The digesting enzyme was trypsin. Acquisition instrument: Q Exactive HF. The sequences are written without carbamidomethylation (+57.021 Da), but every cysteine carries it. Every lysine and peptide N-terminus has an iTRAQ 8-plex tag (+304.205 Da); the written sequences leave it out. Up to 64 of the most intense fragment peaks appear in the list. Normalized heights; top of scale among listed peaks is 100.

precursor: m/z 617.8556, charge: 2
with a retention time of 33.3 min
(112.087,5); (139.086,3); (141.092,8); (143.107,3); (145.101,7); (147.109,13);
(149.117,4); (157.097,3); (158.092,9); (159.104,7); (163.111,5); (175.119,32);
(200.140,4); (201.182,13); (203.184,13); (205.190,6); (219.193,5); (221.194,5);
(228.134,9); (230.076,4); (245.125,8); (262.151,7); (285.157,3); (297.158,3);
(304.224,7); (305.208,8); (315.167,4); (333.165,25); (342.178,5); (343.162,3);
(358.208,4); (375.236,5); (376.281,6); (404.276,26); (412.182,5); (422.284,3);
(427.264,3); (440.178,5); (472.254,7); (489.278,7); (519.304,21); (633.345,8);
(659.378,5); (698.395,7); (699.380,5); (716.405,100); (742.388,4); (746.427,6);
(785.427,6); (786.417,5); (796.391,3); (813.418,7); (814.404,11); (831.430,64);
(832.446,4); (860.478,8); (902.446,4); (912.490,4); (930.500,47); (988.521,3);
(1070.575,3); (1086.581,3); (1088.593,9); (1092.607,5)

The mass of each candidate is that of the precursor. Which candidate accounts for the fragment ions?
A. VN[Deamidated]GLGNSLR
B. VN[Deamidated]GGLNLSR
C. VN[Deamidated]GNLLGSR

B, namely VN[Deamidated]GGLNLSR. The matched b and y ions number 10 for A, 12 for B and 7 for C.

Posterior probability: 0.99
Peak labels: {"y(1)+": 175.12, "y(2)+": 262.15, "y(3)+": 375.24, "y(4)+": 489.28, "y(6)+": 659.38, "y(7)+": 716.41, "y(8)+": 831.43, "b(1)+": 404.28, "b(2)+": 519.30, "b(4)+": 633.35, "b(5)+": 746.43, "b(6)+": 860.48, "y(1)-NH3+": 158.09, "y(2)-NH3+": 245.13, "y(3)-NH3+": 358.21, "y(4)-NH3+": 472.25, "y(7)-H2O+": 698.40, "y(7)-NH3+": 699.38, "y(8)-H2O+": 813.42, "y(8)-NH3+": 814.40, "a(1)+": 376.28, "int. LN-CO": 200.14, "int. LN": 228.13, "int. N[Deamidated]GG": 230.08, "int. GLN": 285.16, "int. NLS-H2O": 297.16, "int. NLS": 315.17, "int. GGLN": 342.18, "int. N[Deamidated]GGL": 343.16, "Imm-R-NH3": 112.09}